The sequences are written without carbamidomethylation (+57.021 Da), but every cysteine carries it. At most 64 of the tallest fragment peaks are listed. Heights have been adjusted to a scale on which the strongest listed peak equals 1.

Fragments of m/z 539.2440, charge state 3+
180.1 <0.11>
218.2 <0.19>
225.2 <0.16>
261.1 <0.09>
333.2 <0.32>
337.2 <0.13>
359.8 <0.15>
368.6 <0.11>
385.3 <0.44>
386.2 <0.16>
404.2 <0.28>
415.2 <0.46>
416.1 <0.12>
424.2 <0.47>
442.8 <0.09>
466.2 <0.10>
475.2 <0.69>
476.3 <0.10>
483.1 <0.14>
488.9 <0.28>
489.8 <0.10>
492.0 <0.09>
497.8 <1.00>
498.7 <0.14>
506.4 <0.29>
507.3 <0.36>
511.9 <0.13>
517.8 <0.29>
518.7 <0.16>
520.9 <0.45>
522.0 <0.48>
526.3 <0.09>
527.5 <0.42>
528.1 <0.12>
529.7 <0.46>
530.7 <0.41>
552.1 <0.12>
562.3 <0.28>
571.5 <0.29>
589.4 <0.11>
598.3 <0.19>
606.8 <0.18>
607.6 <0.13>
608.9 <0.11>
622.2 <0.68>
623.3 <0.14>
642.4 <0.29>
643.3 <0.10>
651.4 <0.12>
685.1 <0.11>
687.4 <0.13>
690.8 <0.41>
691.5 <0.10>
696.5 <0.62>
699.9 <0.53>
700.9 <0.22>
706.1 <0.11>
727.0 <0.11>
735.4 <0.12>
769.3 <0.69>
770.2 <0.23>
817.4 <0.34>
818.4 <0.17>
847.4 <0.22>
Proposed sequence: SHPQDGPQFM[+15.9949]AADAK
Confidence: firm
Formula: C68H102N20O24S | Intensity explained: 49% | Bond coverage: 8 of 14 | Order taken from the database: S1-H2, P3-D5, G6-Q8, F9-M10
Peak identities: y(2) (218.2), b(2) (225.2), y(3) (333.2), y(7)++ (385.3), y(4) (404.2), b(8)++ (424.2), y(5) (475.2), y(5) isotope (476.3), y(9)++ or b(9)++ (497.8), y(10)++ (526.3), b(10)++ (571.5), b(11)++ (606.8), b(6) or y(6) (622.2), b(12)++ (642.4), b(13)-H2O++ (690.8), y(13)++ (696.5), b(13)++ (699.9), b(14)++ (735.4), y(7) (769.3), y(7) isotope (770.2), b(8) (847.4)

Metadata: Origin (species): Ceratopteris richardii. Frozen fronds powdered, extracted in Tris/NaCl/NP40 buffer, fractionated by SEC (BioSep SEC-s4000), SP3 bead digestion with trypsin, C18 desalting, Orbitrap Fusion data-dependent CID, 75 min gradient. Recorded for this sample: run type: fraction series; material: frond extract; extract: native extract, size exclusion chromatography. Peptides were produced with trypsin as the protease. The spectra were recorded on Orbitrap Fusion. Fragments were measured at unit resolution, so match them within 0.5 m/z.